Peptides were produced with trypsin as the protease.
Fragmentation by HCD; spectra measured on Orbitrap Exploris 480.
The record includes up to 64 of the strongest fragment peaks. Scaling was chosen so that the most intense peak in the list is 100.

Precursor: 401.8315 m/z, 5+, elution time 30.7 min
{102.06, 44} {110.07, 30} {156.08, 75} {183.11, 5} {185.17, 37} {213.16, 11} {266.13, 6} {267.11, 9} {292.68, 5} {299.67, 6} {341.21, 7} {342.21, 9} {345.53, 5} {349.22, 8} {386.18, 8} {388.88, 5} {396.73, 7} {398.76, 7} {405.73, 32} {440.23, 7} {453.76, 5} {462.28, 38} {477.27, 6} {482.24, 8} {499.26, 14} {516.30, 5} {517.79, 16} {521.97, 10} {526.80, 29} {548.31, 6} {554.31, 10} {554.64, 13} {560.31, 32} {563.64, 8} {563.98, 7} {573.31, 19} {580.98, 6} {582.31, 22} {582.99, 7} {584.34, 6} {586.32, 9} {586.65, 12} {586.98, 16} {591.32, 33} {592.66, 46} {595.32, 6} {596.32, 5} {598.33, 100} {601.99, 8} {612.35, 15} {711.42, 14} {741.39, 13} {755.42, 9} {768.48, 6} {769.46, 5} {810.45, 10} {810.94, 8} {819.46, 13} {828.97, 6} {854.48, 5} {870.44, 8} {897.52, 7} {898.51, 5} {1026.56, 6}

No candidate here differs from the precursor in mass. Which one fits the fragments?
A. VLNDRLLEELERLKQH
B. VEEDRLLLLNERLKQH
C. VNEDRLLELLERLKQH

Option: A; peptide: VLNDRLLEELERLKQH. Ion types: b and y; matched: 14 for A, 5 for B and 6 for C.

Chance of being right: 0.99
Fragment ions: 156.08 (y1); 341.21 (y5^2); 810.45 (y6); 405.73 (y6^2); 462.28 (y7^2); 526.80 (y8^2); 591.32 (y9^2); 521.97 (y12^3); 560.31 (y13^3); 213.16 (b2); 598.33 (b5); 299.67 (b5^2); 711.42 (b6); 477.27 (b8^2); 266.13 (y2-H2O); 267.11 (y2-NH3); 396.73 (y6-H2O^2); 453.76 (y7-NH3^2); 517.79 (y8-H2O^2); 582.31 (y9-H2O^2); 185.17 (a2); 386.18 (int NDR); 499.26 (int LNDR); 102.06 (E immonium); 110.07 (H immonium)